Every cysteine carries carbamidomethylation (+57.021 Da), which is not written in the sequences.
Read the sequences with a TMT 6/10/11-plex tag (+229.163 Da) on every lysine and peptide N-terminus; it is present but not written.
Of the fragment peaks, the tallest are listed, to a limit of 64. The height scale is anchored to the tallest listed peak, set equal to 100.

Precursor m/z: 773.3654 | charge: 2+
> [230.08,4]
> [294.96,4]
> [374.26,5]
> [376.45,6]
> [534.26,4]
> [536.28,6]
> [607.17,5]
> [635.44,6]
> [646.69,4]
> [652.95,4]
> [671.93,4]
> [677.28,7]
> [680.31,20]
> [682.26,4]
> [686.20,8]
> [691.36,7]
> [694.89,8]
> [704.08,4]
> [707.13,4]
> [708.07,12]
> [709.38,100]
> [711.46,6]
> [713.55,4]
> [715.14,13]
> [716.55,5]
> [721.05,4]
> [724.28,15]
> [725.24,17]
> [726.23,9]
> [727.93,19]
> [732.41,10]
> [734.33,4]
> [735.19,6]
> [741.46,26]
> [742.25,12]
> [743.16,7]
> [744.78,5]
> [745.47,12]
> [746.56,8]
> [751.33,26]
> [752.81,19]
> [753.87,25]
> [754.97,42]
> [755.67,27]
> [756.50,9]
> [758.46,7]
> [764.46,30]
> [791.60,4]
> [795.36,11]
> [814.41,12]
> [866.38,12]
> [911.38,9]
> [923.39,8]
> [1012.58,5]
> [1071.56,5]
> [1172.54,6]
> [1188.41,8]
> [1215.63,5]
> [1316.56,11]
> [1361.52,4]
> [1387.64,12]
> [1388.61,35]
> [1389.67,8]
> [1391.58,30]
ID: GSCTCAGSCK 0.99
Molecular formula: C54[13C]8H106N16[15N]2O21S3
Monoisotopic mass: 1544.7151 Da
Precursor mass error: +0.7 ppm
Intensity explained: 20%
Bonds covered: 7 of 9
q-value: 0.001
Order not shown by the fragments: G1-S2, C9-K10
Fragment matches: b2 (374.26) | b3 (534.26) | y2 (536.28) | a4 (607.17) | b4 (635.44) | y4 (680.31) | y5-NH3 (734.33) | y5 (751.33) | precursor-H2O++ (764.46) | b5 (795.36) | b6 (866.38) | y6 (911.38) | b7 (923.39) | y7 (1012.58) | y8 (1172.54)

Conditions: Species sampled: Homo sapiens. The sample: fraction: 18. Protease used: trypsin. Note that the data were acquired on Orbitrap Fusion Lumos with CID fragmentation. Fragment tolerance: 0.5 m/z.